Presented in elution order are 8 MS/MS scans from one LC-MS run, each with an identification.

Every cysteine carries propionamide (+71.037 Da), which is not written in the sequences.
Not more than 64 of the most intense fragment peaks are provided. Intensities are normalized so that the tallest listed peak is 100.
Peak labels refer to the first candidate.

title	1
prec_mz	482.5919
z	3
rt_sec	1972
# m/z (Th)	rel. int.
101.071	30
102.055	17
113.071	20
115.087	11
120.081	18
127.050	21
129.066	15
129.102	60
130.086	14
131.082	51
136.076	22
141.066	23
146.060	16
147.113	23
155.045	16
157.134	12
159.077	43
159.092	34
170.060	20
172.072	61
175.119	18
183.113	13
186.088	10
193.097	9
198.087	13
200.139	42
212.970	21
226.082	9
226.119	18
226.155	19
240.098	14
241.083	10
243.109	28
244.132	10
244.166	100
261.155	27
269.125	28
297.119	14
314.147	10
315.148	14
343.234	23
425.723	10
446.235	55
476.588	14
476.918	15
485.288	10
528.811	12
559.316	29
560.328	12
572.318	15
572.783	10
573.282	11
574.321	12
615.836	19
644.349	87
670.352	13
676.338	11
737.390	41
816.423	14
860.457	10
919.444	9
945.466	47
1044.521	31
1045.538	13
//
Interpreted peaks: 102.055 immonium E, 129.102 y(1)-H2O+, 130.086 y(1)-NH3+, 131.082 a(2)+, 141.066 b(2)-H2O+, 147.113 y(1)+, 159.077 b(2)+, 198.087 b(3)-H2O+, 226.155 y(2)-H2O+, 244.166 y(2)+, 343.234 y(3)+, 476.588 precursor-H2O+++, 476.918 precursor-NH3+++, 485.288 y(8)++, 528.811 y(9)++, 572.318 y(10)++, 615.836 y(11)++, 644.349 y(12)++
First choice: GTGSSSLRLEDVPK
Confidence: 0.99
Alternatives: none close

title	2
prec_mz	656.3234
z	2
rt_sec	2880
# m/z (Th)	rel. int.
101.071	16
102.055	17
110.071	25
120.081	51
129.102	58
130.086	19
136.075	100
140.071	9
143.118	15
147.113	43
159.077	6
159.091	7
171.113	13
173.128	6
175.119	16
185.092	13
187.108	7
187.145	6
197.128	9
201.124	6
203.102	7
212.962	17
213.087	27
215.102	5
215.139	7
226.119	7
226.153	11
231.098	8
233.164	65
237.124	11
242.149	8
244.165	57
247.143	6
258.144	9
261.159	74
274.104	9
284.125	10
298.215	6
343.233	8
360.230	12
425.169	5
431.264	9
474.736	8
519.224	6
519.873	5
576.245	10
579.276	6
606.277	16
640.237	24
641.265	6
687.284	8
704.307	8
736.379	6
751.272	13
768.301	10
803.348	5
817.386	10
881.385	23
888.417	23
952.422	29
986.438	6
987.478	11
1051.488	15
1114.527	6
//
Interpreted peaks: 101.071 immonium Q, 120.081 immonium F, 129.102 y(1)-H2O+, 130.086 y(1)-NH3+, 147.113 y(1)+, 233.164 a(2)+, 261.159 b(2)+, 360.230 b(3)+, 431.264 b(4)+, 519.224 y(4)-CH4SO+, 576.245 y(5)-CH4SO+, 640.237 y(5)+, 704.307 y(6)-CH4SO+, 751.272 y(6)-NH3+, 768.301 y(6)+, 817.386 y(7)-CH4SO+, 881.385 y(7)+, 952.422 y(8)+, 1051.488 y(9)+
First choice: LFVALQGCM(+15.99)DK
Confidence: 0.99
Alternatives: none close

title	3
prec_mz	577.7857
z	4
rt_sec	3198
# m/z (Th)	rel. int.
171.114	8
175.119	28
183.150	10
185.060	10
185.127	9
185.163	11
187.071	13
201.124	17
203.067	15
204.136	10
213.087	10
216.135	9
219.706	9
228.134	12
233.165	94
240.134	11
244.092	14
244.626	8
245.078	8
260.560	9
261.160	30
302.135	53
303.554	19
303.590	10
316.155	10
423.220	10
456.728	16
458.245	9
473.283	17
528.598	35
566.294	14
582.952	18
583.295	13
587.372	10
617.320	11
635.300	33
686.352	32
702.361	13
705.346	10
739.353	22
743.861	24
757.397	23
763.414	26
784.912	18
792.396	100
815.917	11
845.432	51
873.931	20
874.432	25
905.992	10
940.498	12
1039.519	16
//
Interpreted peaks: 175.119 y(1)+, 201.124 internal LS, 203.067 internal SD, 213.087 internal PD, 233.165 a(2)+, 261.160 b(2)+, 302.135 internal SDV, 423.220 y(7)++, 528.598 y(14)+++, 582.952 y(15)+++, 635.300 y(5)+, 686.352 y(12)++, 743.861 y(13)++, 792.396 y(14)++, 845.432 y(7)+, 873.931 y(15)++, 874.432 y(15)++ M+1, 1039.519 y(9)+
First choice: FLSDVYPDGFKGHPLTETER
Confidence: 0.90
Alternatives: none close

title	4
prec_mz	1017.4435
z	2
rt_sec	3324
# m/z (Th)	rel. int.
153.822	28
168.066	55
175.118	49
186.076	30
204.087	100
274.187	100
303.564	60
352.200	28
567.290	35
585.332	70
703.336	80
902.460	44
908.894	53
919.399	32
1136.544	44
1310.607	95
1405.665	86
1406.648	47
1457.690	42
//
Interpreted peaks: 175.118 y(1)+, 274.187 y(2)+, 585.332 y(5)+, 902.460 y(8)+, 1136.544 y(10)+, 1310.607 y(12)+, 1457.690 y(13)+
First choice: ADM(+15.99)DQFSSSFSETPVDVR
Confidence: 0.90
Alternatives: none close

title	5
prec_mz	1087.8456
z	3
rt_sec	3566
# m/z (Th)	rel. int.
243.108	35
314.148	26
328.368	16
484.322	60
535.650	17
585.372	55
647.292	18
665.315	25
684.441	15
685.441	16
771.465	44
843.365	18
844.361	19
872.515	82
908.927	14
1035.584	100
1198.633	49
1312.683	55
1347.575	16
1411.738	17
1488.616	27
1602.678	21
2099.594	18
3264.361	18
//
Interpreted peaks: 243.108 b(2)+, 314.148 b(3)+, 484.322 y(4)+, 585.372 y(5)+, 684.441 y(6)+, 771.465 y(7)+, 843.365 b(15)-H2O++, 872.515 y(8)+, 1035.584 y(9)+, 1198.633 y(10)+, 1312.683 y(11)+, 1411.738 y(12)+, 1488.616 b(13)+, 1602.678 b(14)+
First choice: NQAFIEM(+15.99)HTEEAANTM(+15.99)VNYYTSVTPVLR
Confidence: 0.90
Alternatives: none close

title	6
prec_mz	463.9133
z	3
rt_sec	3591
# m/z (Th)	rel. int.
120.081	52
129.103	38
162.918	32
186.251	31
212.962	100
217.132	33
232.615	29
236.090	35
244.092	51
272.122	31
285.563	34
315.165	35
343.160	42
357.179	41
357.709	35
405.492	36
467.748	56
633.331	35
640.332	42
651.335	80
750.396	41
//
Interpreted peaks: 120.081 immonium F, 129.103 a(2)+, 244.092 internal GDA, 272.122 b(3)+, 315.165 a(4)+, 343.160 b(4)+, 357.179 internal GDAI, 467.748 y(8)++, 633.331 y(5)-H2O+, 640.332 b(7)+, 651.335 y(5)+, 750.396 y(6)+
First choice: VGDAIPSVEVFEK
Confidence: 0.90
Alternatives: none close

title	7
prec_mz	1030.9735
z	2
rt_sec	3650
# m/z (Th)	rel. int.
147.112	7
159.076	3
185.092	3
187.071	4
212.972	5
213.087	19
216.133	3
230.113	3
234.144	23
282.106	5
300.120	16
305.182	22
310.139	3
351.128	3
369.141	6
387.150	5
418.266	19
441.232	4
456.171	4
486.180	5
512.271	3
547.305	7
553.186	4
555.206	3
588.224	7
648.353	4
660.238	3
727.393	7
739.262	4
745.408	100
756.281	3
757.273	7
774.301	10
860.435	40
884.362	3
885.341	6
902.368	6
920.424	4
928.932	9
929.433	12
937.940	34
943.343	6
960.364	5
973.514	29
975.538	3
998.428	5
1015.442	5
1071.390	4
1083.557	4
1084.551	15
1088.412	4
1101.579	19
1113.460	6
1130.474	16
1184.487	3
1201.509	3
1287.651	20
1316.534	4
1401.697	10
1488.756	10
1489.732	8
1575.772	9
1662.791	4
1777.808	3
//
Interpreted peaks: 147.112 y(1)+, 159.076 a(2)+, 185.092 internal PD-CO, 187.071 b(2)+, 213.087 internal PD, 216.133 y(2)-H2O+, 234.144 y(2)+, 282.106 internal PDS-H2O, 300.120 internal PDS, 305.182 y(3)+, 387.150 internal PDSS, 418.266 y(4)+, 441.232 internal PTEL, 486.180 b(5)+, 512.271 internal PTELA, 547.305 y(5)+, 555.206 b(6)-H2O+, 588.224 internal PDSSSN, 648.353 y(6)+, 660.238 b(7)+, 727.393 y(7)-H2O+, 745.408 y(7)+, 756.281 b(8)-H2O+, 757.273 b(8)-NH3+, 860.435 y(8)+, 928.932 y(17)-H2O++, 929.433 y(17)-NH3++, 937.940 y(17)++, 943.343 b(9)-NH3+, 960.364 b(9)+, 973.514 y(9)+, 1071.390 b(10)-NH3+, 1083.557 y(10)-H2O+, 1084.551 y(10)-NH3+, 1088.412 b(10)+, 1101.579 y(10)+, 1184.487 b(11)-NH3+, 1201.509 b(11)+, 1287.651 y(11)+, 1316.534 b(12)+, 1401.697 y(12)+, 1575.772 y(14)+, 1662.791 y(15)+, 1777.808 y(16)+
First choice: GEPDSSSNWQLDPTELASK
Confidence: 0.99
Alternatives: none close

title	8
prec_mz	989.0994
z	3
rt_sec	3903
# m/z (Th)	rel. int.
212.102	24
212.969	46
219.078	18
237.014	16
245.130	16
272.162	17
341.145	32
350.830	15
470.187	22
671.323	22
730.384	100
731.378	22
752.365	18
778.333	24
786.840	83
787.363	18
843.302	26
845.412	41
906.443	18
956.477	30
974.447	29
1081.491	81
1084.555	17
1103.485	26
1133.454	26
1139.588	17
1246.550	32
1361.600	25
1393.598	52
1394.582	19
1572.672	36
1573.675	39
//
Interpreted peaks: 212.102 internal PN, 341.145 internal PNE, 470.187 internal PNEE, 730.384 y(7)+, 778.333 y(14)-NH3++, 786.840 y(14)++, 845.412 y(8)+, 974.447 y(9)+, 1103.485 y(10)+, 1133.454 b(11)+, 1246.550 b(12)+, 1361.600 y(12)+, 1393.598 b(13)+, 1572.672 y(14)+, 1573.675 y(14)+ M+1
First choice: EGDASKDSLDDLFPNEEEEDPSNGLSR
Confidence: 0.90
Alternatives: none close

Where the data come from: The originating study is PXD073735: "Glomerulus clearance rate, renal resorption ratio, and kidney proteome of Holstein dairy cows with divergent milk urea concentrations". Sample: Bos taurus. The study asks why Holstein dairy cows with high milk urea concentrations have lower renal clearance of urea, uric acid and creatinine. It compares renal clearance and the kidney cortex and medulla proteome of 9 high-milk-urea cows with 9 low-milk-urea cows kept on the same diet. The sample: strain: German Holstein; material: kidney cortex and medulla; medium: total mixed ration, 15% crude protein. The protease here was trypsin. Note that the instrument was Q Exactive HF.